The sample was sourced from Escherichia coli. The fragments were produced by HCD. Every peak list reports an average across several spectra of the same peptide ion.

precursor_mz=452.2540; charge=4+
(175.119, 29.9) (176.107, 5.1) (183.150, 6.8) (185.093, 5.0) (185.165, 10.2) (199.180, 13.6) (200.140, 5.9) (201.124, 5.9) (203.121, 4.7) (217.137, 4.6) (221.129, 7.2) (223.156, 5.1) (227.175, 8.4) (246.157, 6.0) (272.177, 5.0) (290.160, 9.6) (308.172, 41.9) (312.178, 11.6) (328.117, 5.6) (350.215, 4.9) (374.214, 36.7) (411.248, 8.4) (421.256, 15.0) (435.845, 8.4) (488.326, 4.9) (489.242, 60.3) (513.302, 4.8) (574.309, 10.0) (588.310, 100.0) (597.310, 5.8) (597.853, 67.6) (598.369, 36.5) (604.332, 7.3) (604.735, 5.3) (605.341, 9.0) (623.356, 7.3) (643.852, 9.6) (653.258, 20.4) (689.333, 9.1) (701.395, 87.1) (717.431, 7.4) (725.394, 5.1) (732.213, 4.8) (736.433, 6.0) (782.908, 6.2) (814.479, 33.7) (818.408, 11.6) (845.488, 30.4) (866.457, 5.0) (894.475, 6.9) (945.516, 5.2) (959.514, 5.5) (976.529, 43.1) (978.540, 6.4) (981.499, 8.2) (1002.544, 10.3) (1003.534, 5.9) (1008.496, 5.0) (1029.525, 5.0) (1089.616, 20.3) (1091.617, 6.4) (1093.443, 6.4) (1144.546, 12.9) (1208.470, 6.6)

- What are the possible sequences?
  KVLFTQAGM(+15.99)LLVDQAR, probability 99%

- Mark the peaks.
  588.310 y_5, 701.395 y_6, 489.242 y_4, 374.214 y_3, 814.479 y_7, 845.488 b_8, 175.119 y_1, 199.180 int(LL-CO), 227.175 int(LL), 717.431 b_6, 246.157 y_2, 488.326 b_4, 350.215 b_6-H2O^2+

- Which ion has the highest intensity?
  The peak at m/z 588.310 is the ion y_5, which here means the last 5 residues (VDQAR), charge 1+.

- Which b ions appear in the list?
  b4, b6 and b8.

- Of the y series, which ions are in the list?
  y1, y2, y3, y4, y5, y6 and y7.

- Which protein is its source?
  DNA-binding transcriptional dual regulator OxyR (oxyR, P0ACQ4), residues 54 to 69.